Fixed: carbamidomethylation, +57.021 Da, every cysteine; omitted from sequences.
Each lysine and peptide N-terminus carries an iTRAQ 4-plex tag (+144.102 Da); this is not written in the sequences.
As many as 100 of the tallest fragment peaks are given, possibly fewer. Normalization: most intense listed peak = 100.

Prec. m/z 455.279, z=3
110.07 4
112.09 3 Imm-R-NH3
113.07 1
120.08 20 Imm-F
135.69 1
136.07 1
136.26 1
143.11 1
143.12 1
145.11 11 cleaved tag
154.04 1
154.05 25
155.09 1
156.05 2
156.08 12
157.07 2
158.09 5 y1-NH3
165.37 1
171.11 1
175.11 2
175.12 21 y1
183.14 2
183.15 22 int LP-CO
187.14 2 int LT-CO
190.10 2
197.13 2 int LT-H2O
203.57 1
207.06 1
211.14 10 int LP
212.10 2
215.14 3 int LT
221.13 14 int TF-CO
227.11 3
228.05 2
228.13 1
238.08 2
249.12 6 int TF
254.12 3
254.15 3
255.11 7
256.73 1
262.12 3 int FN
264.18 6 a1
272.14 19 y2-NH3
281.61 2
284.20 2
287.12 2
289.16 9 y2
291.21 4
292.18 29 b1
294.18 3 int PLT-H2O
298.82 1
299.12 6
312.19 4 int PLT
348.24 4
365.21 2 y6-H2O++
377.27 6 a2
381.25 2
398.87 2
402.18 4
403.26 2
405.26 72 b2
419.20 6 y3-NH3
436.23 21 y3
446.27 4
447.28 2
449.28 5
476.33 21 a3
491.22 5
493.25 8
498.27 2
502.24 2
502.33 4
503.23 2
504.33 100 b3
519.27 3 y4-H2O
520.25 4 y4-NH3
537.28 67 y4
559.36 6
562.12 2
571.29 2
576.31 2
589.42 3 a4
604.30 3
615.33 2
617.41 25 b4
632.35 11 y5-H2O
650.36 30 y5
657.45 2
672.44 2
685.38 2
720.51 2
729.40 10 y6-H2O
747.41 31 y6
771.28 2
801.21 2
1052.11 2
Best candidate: FLVLPLTFNR (prob. 99%)
Formula: C64[13C]3H106N15[15N]O14 | Monoisotopic mass: 1362.8145 Da | Cleavages seen: 9 of 9 | Protein's organism: Mus musculus | Observed mass: 1362.815 Da

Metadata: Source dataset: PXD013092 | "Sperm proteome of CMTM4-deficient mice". Species sampled: Mus musculus. Experimental condition: material: sperm; itraq mix: Cmtm4 knockout and wild type. Enzyme: trypsin. Mass spectrometer: Q Exactive.